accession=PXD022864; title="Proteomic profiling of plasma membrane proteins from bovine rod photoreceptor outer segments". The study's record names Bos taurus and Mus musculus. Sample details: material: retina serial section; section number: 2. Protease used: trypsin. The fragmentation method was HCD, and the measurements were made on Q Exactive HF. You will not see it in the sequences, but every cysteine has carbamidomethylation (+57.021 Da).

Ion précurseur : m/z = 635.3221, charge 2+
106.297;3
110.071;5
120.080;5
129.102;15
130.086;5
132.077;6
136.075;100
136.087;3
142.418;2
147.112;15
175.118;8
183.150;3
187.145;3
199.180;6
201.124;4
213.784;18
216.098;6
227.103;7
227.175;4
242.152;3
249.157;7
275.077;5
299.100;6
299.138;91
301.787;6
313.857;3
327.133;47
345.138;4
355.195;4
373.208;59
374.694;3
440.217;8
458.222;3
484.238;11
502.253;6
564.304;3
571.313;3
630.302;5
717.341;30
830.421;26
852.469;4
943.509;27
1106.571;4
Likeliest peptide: YYLLSQEPEK [near certain]
Modified residues: none | Bonds covered: 8 of 9 | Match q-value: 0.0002 | Order not shown by the fragments: P8-E9
Matched peaks: 129.102 (y1-H2O), 130.086 (y1-NH3), 136.075 (imm(Y)), 147.112 (y1), 199.180 (int. LL-CO), 201.124 (int. LS), 216.098 (int. SQ), 227.103 (int. EP), 227.175 (int. LL), 299.138 (a2), 327.133 (b2), 345.138 (int. SQE), 355.195 (y3-H2O), 373.208 (y3), 440.217 (b3), 458.222 (int. LSQE), 484.238 (y4-H2O), 502.253 (y4), 630.302 (y5), 717.341 (y6), 830.421 (y7), 943.509 (y8), 1106.571 (y9)